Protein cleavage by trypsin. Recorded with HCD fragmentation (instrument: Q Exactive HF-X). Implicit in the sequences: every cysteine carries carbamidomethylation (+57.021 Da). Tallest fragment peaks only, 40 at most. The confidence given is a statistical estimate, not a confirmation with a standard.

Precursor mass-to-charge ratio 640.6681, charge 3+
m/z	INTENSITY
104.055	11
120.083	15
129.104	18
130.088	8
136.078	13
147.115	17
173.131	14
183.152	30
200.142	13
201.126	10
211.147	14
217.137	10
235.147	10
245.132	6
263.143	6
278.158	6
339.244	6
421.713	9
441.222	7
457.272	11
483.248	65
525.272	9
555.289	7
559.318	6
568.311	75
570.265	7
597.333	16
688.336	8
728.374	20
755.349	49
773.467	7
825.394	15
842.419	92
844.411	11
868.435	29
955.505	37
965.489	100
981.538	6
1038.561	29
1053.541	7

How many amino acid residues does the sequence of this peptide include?
Residues: 16.

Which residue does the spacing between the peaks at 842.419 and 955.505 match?
Here the gap is 113.086, a match for leucine or isoleucine (L/I) with its residue mass of 113.084.

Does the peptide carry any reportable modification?
Modifications to report: none.

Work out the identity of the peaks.
m/z 147.115: y1 +K
m/z 278.158: y2 +M
m/z 441.222: y3 +Y
m/z 570.265: y4 +E
m/z 755.349: y6 +GQ
m/z 868.435: y7 +L
m/z 965.489: y8 +P
m/z 483.248: y8(2+)
m/z 339.244: b3 +KPI
m/z 597.333: b5 +EE
m/z 728.374: b6 +M
m/z 842.419: b7 +N
m/z 421.713: b7(2+)
m/z 955.505: b8 +I
m/z 129.104: y1-H2O
m/z 130.088: y1-NH3
m/z 825.394: b7-NH3
m/z 183.152: int PI-CO
m/z 211.147: int PI
m/z 525.272: int PLGQE
m/z 688.336: int PLGQEY
m/z 104.055: immonium M
m/z 136.078: immonium Y

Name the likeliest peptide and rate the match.
KPIEEMNIPLGQEYMK
Confidence: 0.99

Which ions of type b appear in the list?
b3, b5, b6, b7 and b8.

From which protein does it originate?
Probable endonuclease 4 (nfo, A0A2R8A0M5, Carnobacterium divergens), residues 44 to 59.

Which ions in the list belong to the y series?
y1, y2, y3, y4, y6, y7 and y8.

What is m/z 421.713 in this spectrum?
For m/z 421.713, the assignment is b7(2+): the first 7 residues (KPIEEMN), charge 2+.